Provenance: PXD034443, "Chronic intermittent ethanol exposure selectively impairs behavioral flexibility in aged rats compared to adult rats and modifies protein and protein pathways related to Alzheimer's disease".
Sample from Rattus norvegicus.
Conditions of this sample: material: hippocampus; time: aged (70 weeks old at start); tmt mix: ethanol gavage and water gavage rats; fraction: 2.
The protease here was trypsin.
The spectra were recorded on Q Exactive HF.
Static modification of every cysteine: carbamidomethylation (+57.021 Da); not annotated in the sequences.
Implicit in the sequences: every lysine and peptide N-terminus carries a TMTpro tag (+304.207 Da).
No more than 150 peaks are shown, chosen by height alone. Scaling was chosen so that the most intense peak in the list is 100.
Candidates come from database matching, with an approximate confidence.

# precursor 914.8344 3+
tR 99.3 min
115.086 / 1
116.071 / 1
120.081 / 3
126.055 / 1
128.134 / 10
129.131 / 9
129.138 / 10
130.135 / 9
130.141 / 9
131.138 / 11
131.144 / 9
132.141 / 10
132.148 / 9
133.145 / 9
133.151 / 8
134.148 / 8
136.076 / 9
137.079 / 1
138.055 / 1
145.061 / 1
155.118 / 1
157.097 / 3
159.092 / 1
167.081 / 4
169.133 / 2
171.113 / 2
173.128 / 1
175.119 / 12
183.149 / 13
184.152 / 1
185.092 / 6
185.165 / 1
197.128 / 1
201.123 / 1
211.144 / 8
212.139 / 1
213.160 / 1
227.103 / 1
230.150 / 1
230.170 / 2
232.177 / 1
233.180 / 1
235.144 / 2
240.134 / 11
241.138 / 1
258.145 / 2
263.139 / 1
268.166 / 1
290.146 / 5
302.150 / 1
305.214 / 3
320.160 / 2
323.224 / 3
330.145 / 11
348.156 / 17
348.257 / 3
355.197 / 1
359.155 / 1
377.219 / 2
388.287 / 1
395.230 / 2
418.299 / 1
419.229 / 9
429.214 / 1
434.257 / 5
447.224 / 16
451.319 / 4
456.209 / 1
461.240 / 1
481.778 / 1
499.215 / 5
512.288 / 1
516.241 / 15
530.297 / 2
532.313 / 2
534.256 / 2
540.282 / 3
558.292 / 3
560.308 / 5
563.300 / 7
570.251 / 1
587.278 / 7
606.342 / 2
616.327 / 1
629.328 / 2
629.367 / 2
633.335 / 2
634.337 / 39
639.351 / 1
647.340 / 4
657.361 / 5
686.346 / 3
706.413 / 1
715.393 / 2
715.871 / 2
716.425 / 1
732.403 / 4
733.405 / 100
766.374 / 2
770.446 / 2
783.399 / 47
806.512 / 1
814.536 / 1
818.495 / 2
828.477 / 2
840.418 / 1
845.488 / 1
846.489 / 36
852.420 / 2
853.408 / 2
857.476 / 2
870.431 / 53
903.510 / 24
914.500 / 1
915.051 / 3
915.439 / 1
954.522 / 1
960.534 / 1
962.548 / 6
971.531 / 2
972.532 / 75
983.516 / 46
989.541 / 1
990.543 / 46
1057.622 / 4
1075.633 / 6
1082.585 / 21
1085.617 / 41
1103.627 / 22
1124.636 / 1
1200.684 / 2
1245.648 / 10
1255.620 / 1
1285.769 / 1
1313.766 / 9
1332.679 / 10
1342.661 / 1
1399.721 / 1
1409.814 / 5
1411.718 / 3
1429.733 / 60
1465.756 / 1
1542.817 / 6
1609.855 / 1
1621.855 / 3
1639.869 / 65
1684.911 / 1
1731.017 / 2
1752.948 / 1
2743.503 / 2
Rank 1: EEAVLGSIPLPSYVISPVAPEDR, 99%
Modifications: only the fixed ones
Molecular formula: C118[13C]7H201N27[15N]2O39
Backbone bonds with an ion: 21 of 22
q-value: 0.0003
Observed mass: 2741.481 Da
Order not shown by the fragments: P20-E21
Marked peaks:
y1 175.119
y2 290.146
y4 516.241
y5 587.278
y6 686.346
y7 783.399
y8 870.431
y9 983.516
y10 1082.585
y11 1245.648
y12 1332.679
y13 1429.733
y14 1542.817
y15 1639.869
y16 1752.948
b1 434.257
b2 563.300
b3 634.337
b4 733.405
b5 846.489
b6 903.510
b7 990.543
b8 1103.627
b9 1200.684
b10 1313.766
y4-NH3 499.215
y5-NH3 570.251
y7-NH3 766.374
y8-H2O 852.420
y8-NH3 853.408
y13-H2O 1411.718
y15-H2O 1621.855
b3-H2O 616.327
b4-H2O 715.393
b5-H2O 828.477
b7-H2O 972.532
b8-H2O 1085.617
a3 606.342
a5 818.495
a7 962.548
a8 1075.633
a10 1285.769
internal GS 145.061
internal PS-CO 157.097
internal PS-H2O 167.081
internal PV-CO 169.133
internal AV 171.113
internal SI-CO 173.128
internal IP-CO 183.149
internal PS 185.092
internal VL-CO 185.165
internal PV 197.128
internal SI 201.123
internal IP 211.144
internal VL 213.160
internal PE 227.103
internal YV-CO 235.144
internal LGS-H2O 240.134
internal LGS 258.145
internal YV 263.139
internal PVA 268.166
internal PSY-H2O 330.145
internal PSY 348.156
internal GSIP 355.197
internal PLPS 395.230
internal PSYV 447.224
internal LPSY 461.240
internal PLPSY 558.292
internal PSYVI 560.308
internal PSYVIS 647.340
internal PLPSYV 657.361
immonium Y 136.076
cleaved tag 305.214
reporter ion 128.134
reporter ion 129.131
reporter ion 129.138
reporter ion 130.135
reporter ion 130.141
reporter ion 131.138
reporter ion 131.144
reporter ion 132.141
reporter ion 132.148
reporter ion 133.145
reporter ion 133.151
reporter ion 134.148
immonium Y iso1 137.079
internal IP-CO iso1 184.152
internal LGS-H2O iso1 241.138